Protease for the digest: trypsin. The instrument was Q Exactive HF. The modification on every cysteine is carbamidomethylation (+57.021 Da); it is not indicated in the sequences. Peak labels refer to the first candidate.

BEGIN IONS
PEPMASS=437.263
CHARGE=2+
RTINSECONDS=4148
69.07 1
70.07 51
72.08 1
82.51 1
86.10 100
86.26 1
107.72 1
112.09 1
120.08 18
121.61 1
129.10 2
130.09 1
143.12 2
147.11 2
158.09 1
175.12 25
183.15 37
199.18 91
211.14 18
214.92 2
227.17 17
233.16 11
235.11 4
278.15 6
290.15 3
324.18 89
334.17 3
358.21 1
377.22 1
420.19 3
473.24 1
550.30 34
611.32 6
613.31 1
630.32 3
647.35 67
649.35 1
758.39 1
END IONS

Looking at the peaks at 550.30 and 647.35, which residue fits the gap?
The difference is 97.05, which corresponds to proline (P), residue mass 97.05.

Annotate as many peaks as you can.
immonium L/I (86.10), a2 (199.18), y5++ (324.18), y5 (647.35), immonium P (70.07), internal IP-CO (183.15), y4 (550.30), y1 (175.12), immonium F (120.08), internal IP (211.14), b2 (227.17), y2 (290.15), y3-NH3 (420.19), y5-NH3 (630.32), internal PLFD (473.24), immonium R-NH3 (112.09), y1-NH3 (158.09), internal PLF (358.21)

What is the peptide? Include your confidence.
1. LIPLFDR (0.95)

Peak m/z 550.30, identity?
The identity of the m/z 550.30 peak is y4: the last 4 residues (LFDR), charge 1+.

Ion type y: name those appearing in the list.
y1, y2, y4 and y5.

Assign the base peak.
The peak at m/z 86.10 is assigned to immonium L/I, which represents the immonium ion of leucine or isoleucine.